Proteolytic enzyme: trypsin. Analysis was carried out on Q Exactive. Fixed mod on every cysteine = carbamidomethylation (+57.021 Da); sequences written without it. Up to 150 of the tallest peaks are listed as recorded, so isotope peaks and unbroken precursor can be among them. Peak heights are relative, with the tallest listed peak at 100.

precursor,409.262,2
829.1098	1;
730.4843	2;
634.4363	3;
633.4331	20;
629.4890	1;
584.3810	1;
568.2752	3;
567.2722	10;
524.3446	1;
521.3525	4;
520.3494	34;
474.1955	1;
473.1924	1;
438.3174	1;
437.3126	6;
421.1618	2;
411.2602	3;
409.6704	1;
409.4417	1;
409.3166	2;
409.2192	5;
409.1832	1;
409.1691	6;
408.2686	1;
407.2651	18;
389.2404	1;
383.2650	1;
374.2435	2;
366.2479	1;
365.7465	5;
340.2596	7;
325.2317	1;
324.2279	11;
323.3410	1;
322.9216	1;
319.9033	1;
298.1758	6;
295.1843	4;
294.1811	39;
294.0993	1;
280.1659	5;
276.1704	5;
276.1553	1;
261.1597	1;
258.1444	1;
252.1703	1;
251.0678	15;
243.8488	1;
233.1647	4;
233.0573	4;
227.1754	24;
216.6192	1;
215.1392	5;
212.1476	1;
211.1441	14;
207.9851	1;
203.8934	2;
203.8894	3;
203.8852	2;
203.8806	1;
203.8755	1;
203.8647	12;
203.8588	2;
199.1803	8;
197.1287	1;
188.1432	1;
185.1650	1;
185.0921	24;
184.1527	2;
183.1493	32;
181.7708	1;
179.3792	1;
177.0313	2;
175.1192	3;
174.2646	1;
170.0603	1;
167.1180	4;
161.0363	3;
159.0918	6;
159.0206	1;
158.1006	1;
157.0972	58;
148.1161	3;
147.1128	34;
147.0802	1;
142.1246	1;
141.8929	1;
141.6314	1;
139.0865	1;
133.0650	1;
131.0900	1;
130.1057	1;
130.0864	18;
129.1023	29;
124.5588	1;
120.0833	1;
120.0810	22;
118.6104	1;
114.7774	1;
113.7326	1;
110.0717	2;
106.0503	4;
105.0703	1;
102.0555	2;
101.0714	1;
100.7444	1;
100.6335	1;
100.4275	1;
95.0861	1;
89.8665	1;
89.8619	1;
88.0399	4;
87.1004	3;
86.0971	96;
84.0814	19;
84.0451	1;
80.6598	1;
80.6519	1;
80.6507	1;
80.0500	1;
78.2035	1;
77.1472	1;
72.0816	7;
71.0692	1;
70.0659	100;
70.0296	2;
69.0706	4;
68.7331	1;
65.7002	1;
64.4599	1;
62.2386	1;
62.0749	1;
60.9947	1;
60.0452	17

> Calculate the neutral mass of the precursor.
816.509 Da, from (m/z − 1.00728) × 2.

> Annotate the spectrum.
70.0659 [imm(P)], 86.0971 [imm(L/I)], 157.0972 [a2], 294.1811 [y2], 147.1128 [y1], 520.3494 [y4], 183.1493 [int PI-CO], 129.1023 [y1-H2O], 185.0921 [b2], 227.1754 [int IL], 120.0810 [imm(F)], 633.4331 [y5], 84.0814 [imm(K-NH3)], 407.2651 [y3], 130.0864 [y1-NH3], 60.0452 [a1], 211.1441 [int PI], 324.2279 [int PIL], 199.1803 [int IL-CO], 340.2596 [int ILL], 298.1758 [b3], 437.3126 [int PILL], 280.1659 [b3-H2O], 365.7465 [y6++], 276.1704 [y2-H2O], 521.3525 [y4 13C], 233.1647 [int LF-CO], 295.1843 [y2 13C], 634.4363 [y5 13C], 411.2602 [b4], 148.1161 [y1 13C], 87.1004 [imm(L/I) 13C], 184.1527 [int PI-CO 13C], 730.4843 [y6], 374.2435 [int LLF], 325.2317 [int PIL 13C], 212.1476 [int PI 13C], 383.2650 [a4], 71.0692 [imm(P) 13C], 408.2686 [y3 13C], 158.1006 [a2 13C], 524.3446 [b5], 261.1597 [int LF], 584.3810 [int PILLF], 130.1057 [y1-H2O 13C], 131.0900 [y1-NH3 13C], 366.2479 [y6++ 13C], 438.3174 [int PILL 13C]

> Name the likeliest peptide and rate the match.
SPILLFK
Match confidence: near certain, 99%

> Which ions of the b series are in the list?
b2, b3, b4 and b5.

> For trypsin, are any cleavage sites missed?
It has none.